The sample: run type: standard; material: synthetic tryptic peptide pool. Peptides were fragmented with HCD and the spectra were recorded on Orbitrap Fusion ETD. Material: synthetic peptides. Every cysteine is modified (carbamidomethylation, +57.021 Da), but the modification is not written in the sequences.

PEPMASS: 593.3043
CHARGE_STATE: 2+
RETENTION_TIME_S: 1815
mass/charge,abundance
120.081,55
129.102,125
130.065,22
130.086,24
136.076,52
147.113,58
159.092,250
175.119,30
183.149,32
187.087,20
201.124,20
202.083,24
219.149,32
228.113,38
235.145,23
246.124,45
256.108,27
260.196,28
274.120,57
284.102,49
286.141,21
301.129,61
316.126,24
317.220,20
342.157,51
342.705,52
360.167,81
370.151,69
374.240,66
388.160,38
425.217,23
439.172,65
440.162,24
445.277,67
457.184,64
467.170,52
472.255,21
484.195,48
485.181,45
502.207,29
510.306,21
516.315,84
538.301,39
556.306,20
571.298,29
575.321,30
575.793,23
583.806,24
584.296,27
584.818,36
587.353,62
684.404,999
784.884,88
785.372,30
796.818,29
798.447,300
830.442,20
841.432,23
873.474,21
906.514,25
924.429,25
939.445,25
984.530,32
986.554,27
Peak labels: 684.404 is y8 | 798.447 is y9 | 159.092 is immonium W | 129.102 is y1-H2O | 516.315 is y6 | 360.167 is a4 | 370.151 is b4-H2O | 445.277 is y5 | 374.240 is y4 | 587.353 is y7 | 301.129 is int. WN | 147.113 is y1 | 274.120 is int. SW | 342.705 is y8²⁺ | 484.195 is b5-H2O | 246.124 is int. SW-CO | 485.181 is b5-NH3 | 388.160 is b4 | 984.530 is y10 | 502.207 is b5 | 260.196 is y2 | 256.108 is int. SW-H2O | 584.296 is parent-H2O²⁺ | 130.086 is y1-NH3 | 202.083 is b3 | 425.217 is int. PAAAGG | 317.220 is y3
Top candidate: GGSWNPAAAGGLK
Match probability: 99%
Runners-up: none
Matched intensity: 69%
Bonds covered: 10 of 12
Observed mass: 1184.594 Da
Cleavage: one end was not made by the enzyme
Order taken from the database: G1-S3